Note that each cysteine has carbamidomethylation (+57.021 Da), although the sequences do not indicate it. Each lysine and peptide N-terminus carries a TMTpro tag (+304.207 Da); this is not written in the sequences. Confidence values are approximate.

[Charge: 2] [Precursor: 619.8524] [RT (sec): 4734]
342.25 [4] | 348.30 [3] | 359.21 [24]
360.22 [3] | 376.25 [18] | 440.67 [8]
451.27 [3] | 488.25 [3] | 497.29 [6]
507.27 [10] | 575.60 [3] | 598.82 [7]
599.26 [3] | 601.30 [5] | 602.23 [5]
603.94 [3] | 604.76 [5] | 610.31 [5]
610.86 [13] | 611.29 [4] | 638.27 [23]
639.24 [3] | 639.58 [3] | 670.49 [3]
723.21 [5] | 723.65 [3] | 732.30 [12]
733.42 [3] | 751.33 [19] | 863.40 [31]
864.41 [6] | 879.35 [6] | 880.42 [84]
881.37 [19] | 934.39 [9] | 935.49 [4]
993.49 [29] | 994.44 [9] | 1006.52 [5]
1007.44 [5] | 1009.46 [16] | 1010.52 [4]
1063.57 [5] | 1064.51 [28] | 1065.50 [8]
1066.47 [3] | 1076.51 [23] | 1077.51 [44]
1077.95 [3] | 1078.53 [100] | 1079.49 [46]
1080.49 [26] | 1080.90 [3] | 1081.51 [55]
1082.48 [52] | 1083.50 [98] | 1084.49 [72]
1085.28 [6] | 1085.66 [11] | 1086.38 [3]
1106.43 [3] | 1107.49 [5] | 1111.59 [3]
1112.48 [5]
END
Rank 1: AMMLELAR
P(correct): 99%
Formula: C47[13C]7H96N12[15N]2O14S2
Calculated monoisotopic mass: 1237.6847 Da
Precursor mass error: +4.4 ppm
Matched intensity: 35%
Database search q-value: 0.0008
Source protein: Glutaminyl-peptide cyclotransferase (QPCT, G7N9U7)
Precursor neutral mass: 1237.690 Da
Specificity: one end was not made by the enzyme
Order not fixed by the main ion series: none
Assigned peaks:
ion	m/z
y3-NH3	342.25
a1	348.30
y3	359.21
y3 iso1	360.22
b1	376.25
y4	488.25
b2	507.27
y5	601.30
a3	610.31
precursor-H2O++	610.86
b3	638.27
b3 iso1	639.24
y6	732.30
b4	751.33
y7	863.40
y7 iso1	864.41
b5	880.42
b5 iso1	881.37
b6	993.49
b6 iso1	994.44
b7	1064.51
b7 iso1	1065.50

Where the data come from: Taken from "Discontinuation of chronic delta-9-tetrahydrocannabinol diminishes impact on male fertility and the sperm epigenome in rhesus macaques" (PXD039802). The biological source of the sample is Macaca mulatta. Experimental condition: run type: fraction series; material: seminal fluid; mixed conditions: pre-THC, moderate THC, heavy THC and post-discontinuation samples plus pooled reference. Digested with trypsin. The instrument was Orbitrap Fusion. Fragment masses are of low resolution, good to about 0.5 m/z.